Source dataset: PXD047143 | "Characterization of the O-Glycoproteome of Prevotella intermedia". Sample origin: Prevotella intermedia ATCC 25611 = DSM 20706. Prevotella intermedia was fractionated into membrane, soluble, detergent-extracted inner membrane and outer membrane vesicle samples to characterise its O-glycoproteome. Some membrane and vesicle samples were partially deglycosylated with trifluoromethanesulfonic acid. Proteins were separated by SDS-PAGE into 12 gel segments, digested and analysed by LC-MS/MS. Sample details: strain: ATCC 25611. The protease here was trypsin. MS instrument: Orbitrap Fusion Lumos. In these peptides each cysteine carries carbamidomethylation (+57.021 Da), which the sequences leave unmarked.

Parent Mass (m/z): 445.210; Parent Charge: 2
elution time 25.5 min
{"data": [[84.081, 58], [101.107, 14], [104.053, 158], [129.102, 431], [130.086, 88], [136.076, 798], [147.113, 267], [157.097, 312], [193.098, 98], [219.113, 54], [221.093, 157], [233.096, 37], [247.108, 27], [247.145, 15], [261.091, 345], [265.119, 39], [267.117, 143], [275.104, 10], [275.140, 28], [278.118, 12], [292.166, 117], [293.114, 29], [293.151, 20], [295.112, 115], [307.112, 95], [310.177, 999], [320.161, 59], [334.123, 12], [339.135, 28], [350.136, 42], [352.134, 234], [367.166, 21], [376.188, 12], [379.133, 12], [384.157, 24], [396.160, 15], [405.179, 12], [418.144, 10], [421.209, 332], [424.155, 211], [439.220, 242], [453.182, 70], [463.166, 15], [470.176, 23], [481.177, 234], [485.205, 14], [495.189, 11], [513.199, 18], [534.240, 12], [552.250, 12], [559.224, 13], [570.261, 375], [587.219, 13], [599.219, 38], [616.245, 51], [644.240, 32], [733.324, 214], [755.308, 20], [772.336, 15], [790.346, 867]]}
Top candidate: VGYMEYK [almost certain, 99%]
Modifications: none
Elemental formula: C41H60N8O12S
Backbone bonds with an ion: 6 of 6
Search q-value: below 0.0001
Precursor neutral mass: 888.405 Da
Interpreted peaks: Imm-K-NH3 84.081 | Imm-K 101.107 | Imm-M 104.053 | a2 129.102 | y1-NH3 130.086 | Imm-Y 136.076 | y1 147.113 | b2 157.097 | int. GY-CO 193.098 | int. GY 221.093 | int. ME-CO 233.096 | int. ME 261.091 | int. EY-CO 265.119 | int. YM-CO 267.117 | int. EY-H2O 275.104 | a3 292.166 | int. EY 293.114 | y2-NH3 293.151 | int. YM 295.112 | y2 310.177 | b3 320.161 | int. GYM 352.134 | y5++ 367.166 | y3-H2O 421.209 | int. YME 424.155 | y3 439.220 | int. GYME 481.177 | y4-H2O 552.250 | y4 570.261 | int. YMEY 587.219 | y5 733.324 | y6-H2O 772.336 | y6 790.346